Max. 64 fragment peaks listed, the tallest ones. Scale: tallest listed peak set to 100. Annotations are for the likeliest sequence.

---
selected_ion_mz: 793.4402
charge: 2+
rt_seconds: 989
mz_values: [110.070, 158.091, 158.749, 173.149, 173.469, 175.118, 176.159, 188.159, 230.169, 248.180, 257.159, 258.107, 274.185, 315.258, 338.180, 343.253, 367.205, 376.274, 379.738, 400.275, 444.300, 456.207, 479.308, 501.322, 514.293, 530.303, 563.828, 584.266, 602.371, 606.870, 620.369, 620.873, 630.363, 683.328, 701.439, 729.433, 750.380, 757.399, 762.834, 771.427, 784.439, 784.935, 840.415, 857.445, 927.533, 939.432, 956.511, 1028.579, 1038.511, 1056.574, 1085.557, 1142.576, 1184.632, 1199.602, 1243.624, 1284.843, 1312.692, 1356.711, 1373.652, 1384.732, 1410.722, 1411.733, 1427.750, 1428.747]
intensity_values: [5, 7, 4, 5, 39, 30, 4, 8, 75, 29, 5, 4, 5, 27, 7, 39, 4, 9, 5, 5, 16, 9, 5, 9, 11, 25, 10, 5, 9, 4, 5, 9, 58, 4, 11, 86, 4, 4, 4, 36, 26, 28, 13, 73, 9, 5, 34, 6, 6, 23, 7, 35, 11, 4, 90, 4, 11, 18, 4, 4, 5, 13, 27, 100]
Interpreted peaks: 175.12 y1 +R, 274.19 y2 +V, 530.30 y4 +QQ, 857.45 y7 +PTE, 956.51 y8 +V, 1085.56 y9 +E, 1142.58 y10 +G, 1243.62 y11 +T, 343.25 b1 +[+229.1629]-L, 444.30 b2 +T, 501.32 b3 +G, 630.36 b4 +E, 729.43 b5 +V, 927.53 b7 +PT, 1056.57 b8 +E, 1184.63 b9 +Q, 1312.69 b10 +Q, 158.09 y1-NH3, 257.16 y2-NH3, 840.42 y7-NH3, 315.26 a1, 602.37 a4, 701.44 a5, 1028.58 a8, 784.44 parent-H2O 2+, 258.11 internal EQ, 456.21 internal PTEQ, 584.27 internal PTEQQ, 230.17 whole tag, 784.94 parent-H2O 2+ isotope
Interpretation: [+229.1629]-LTGEVPTEQQVR, probability 99%
Mods: a TMT 6/10/11-plex tag on the N-terminus
Elemental formula: C65[13C]4H117N18[15N]O23
Calculated mass: 1584.8674 Da
Precursor error: -1.0 ppm
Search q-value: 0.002
Precursor neutral mass: 1584.866 Da

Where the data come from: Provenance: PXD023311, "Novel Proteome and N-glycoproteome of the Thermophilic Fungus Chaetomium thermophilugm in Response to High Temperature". The analysed material came from Thermochaetoides thermophila. Experimental condition: strain: CGMCC 3.17990; material: mycelium; medium: CCM medium; time: 3 days growth; temperature: 30, 50 and 55 °C mixed in one TMT set; fraction: 10. Digestion was done with trypsin. Acquisition: HCD on Q Exactive Plus.